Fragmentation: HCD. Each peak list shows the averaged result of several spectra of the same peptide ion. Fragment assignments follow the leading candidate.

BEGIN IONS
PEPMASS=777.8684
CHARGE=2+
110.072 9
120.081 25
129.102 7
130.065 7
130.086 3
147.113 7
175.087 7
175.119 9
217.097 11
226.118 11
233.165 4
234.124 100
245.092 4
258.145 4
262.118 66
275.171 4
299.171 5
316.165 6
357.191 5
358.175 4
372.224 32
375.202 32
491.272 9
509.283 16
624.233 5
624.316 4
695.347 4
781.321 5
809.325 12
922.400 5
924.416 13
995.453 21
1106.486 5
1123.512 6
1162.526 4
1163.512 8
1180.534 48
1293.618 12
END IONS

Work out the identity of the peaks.
147.113 [y1]; 275.171 [y2]; 372.224 [y3]; 509.283 [y4]; 695.347 [y6]; 924.416 [y8]; 995.453 [y9]; 1123.512 [y10]; 1180.534 [y11]; 1293.618 [y12]; 262.118 [b2]; 375.202 [b3]; 129.102 [y1-H2O]; 130.086 [y1-NH3]; 258.145 [y2-NH3]; 491.272 [y4-H2O]; 1106.486 [y10-NH3]; 1162.526 [y11-H2O]; 1163.512 [y11-NH3]; 245.092 [b2-NH3]; 357.191 [b3-H2O]; 358.175 [b3-NH3]; 234.124 [a2]; 226.118 [int(PQ)]; 299.171 [int(IGQ)]; 110.072 [imm H]; 120.081 [imm F]

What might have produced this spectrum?
1) NFIGQADNADHPQK, very high, 99%

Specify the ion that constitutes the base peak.
The peak at m/z 234.124 is assigned to a2, which represents the first 2 residues (NF), charge 1+, minus CO.

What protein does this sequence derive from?
Sensor histidine kinase CpxA (cpxA, P0AE82), residues 107 to 120.

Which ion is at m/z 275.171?
mz=275.171; ion=y2; description=the last 2 residues (QK), charge 1+

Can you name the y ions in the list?
y1, y2, y3, y4, y6, y8, y9, y10, y11 and y12.